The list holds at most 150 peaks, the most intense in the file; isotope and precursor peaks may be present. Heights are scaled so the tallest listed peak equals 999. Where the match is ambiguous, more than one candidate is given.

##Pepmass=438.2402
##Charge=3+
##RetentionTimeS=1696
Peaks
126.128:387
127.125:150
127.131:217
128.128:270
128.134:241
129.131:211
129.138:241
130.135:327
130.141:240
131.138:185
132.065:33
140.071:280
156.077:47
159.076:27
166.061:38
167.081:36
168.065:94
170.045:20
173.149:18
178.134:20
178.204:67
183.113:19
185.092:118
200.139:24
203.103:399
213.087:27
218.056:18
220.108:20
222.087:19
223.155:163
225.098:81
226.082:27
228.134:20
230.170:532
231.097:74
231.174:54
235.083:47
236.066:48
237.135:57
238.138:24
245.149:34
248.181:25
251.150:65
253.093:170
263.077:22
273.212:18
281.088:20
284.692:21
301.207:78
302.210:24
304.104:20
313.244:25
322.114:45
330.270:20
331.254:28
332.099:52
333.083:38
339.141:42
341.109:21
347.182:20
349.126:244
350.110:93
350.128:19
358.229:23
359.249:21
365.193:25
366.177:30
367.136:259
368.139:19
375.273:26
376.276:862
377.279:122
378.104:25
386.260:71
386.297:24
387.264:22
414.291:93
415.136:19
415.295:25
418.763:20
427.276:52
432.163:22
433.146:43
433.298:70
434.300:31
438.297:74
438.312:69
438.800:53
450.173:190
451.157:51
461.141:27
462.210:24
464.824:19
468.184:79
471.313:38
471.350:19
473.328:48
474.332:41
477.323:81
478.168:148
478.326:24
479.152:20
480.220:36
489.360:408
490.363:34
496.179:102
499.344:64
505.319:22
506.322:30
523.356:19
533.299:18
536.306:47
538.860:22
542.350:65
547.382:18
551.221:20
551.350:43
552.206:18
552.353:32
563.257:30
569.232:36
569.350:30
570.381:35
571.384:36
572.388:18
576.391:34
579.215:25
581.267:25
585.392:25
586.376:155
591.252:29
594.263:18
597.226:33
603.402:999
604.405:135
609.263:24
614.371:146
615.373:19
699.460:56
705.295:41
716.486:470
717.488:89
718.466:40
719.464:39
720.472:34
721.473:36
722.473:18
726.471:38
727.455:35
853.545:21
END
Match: TENDHINLK[TMT6plex] 0.99
PTMs: a TMT 6/10/11-plex tag on K9
Elemental formula: C53[13C]4H94N15[15N]O19
Calculated monoisotopic mass: 1311.6986 Da
Explained intensity: 64%
Backbone bonds with an ion: 6 of 8
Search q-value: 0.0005
Precursor neutral mass: 1311.699 Da
Order not shown by the fragments: T1-E2, N3-D4
Peak identities:
  126.13 reporter
  127.13 reporter
  127.13 reporter
  128.13 reporter
  128.13 reporter
  129.13 reporter
  129.14 reporter
  130.14 reporter
  130.14 reporter
  131.14 reporter
  200.14 int IN-CO
  203.10 a2
  213.09 b2-H2O
  223.16 int HI-CO
  225.10 int DH-CO
  228.13 int IN
  230.17 intact tag
  231.10 b2
  231.17 intact tag isotope
  251.15 int HI
  253.09 int DH
  359.25 y1-NH3
  365.19 int HIN
  366.18 int DHI
  367.14 int NDH
  368.14 int NDH isotope
  376.28 y1
  377.28 y1 isotope
  418.76 y5-NH3++
  427.28 y5++
  471.35 y2-H2O
  480.22 int NDHI
  489.36 y2
  490.36 y2 isotope
  496.18 int ENDH
  533.30 y7-NH3++
  569.23 a5
  579.22 b5-H2O
  585.39 y3-H2O
  586.38 y3-NH3
  597.23 b5
  603.40 y3
  604.41 y3 isotope
  699.46 y4-NH3
  716.49 y4
  717.49 y4 isotope
  853.55 y5

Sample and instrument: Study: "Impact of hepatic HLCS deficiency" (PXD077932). organism=Mus musculus. The sample: run type: fraction series; material: liver; genotype: Hlcs floxed; time: 24 h fasted; tmt mix: eGFP-injected control and iCre-injected Hlcs liver knockout; fraction: 8. Digested with trypsin. The instrument was Orbitrap Fusion Lumos, and the fragmentation method was HCD.